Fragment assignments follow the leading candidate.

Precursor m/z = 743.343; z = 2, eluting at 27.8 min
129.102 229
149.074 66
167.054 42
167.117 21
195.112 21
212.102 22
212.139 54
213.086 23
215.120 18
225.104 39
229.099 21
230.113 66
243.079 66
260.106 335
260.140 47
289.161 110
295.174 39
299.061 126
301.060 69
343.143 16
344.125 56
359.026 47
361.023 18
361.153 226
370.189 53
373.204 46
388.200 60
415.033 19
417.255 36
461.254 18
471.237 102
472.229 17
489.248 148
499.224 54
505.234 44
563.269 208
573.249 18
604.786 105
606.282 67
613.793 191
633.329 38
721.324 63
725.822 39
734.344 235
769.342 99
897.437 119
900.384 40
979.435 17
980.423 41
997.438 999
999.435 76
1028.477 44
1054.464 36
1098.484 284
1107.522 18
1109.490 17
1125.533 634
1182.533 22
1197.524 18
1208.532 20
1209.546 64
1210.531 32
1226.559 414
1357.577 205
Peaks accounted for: 212.102 -> int. QT-H2O, 229.099 -> int. PM, 230.113 -> int. QT, 260.106 -> int. MQ, 260.140 -> b(2), 289.161 -> y(2), 343.143 -> int. MQT-H2O, 361.153 -> int. MQT, 370.189 -> b(3)-H2O, 388.200 -> b(3), 461.254 -> a(4), 471.237 -> b(4)-H2O, 489.248 -> b(4), 499.224 -> y(8)^2, 505.234 -> y(4), 606.282 -> y(5), 734.344 -> precursor-H2O^2, 769.342 -> y(6), 900.384 -> y(7), 979.435 -> y(8)-H2O, 997.438 -> y(8), 1098.484 -> y(9), 1197.524 -> b(10), 1208.532 -> y(10)-H2O, 1357.577 -> y(11)
Likeliest peptide: KMQTPMYTSENR (99%)
PTMs: none; Theoretical neutral mass: 1484.6752 Da; Explained intensity: 51%; Backbone bonds with an ion: 9 of 11; Neutral mass: 1484.671 Da

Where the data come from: This sample is of Homo sapiens origin. Proteolysis was carried out with trypsin. Fragmentation method: HCD.